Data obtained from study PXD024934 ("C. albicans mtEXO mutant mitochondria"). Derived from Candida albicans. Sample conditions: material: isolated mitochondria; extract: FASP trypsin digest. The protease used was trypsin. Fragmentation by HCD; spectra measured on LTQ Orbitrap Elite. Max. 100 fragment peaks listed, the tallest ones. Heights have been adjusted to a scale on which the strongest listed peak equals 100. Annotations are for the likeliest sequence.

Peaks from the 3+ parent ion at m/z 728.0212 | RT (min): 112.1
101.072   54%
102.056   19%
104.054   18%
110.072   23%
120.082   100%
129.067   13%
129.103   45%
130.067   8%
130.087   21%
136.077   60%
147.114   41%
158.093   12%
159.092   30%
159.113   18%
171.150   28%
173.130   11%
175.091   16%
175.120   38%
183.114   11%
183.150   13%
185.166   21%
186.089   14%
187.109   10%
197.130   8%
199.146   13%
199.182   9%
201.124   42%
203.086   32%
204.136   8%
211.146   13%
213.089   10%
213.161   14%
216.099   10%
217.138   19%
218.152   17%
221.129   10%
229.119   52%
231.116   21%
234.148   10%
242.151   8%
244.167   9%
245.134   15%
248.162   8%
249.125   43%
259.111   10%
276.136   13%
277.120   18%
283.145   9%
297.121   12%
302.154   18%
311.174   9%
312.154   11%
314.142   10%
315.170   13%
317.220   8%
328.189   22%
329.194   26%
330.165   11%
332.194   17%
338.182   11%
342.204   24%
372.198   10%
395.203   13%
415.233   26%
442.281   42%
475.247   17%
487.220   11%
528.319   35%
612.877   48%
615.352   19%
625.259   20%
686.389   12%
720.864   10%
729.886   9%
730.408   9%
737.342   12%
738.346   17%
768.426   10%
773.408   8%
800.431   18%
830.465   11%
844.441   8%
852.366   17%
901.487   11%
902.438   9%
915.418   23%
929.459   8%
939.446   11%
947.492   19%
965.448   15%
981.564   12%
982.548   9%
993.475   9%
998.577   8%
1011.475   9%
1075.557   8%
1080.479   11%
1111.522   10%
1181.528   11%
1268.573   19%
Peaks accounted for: 120.082 -> immonium F, 101.072 -> immonium Q, 129.103 -> y1-H2O, 201.124 -> y2-NH3, 147.114 -> y1, 528.319 -> y5, 203.086 -> b2, 130.087 -> y1-NH3, 615.352 -> y6, 102.056 -> immonium E, 947.492 -> y9, 104.054 -> immonium M, 800.431 -> y8, 302.154 -> b3, 332.194 -> y3, 218.152 -> y2, 175.091 -> a2, 315.170 -> y3-NH3, 686.389 -> y7, 311.174 -> int(PVN), 1075.557 -> y10
Call: MAVFQEC[Carbamidomethyl]LQQFNASPVNAK
Conf.: very high, 99%
Chemical formula: C95H148N26O29S2; Monoisotopic mass: 2181.0347 Da; Precursor mass error: +3.2 ppm; Share of listed intensity explained: 32%; Bonds covered: 11 of 18; Neutral mass: 2181.042 Da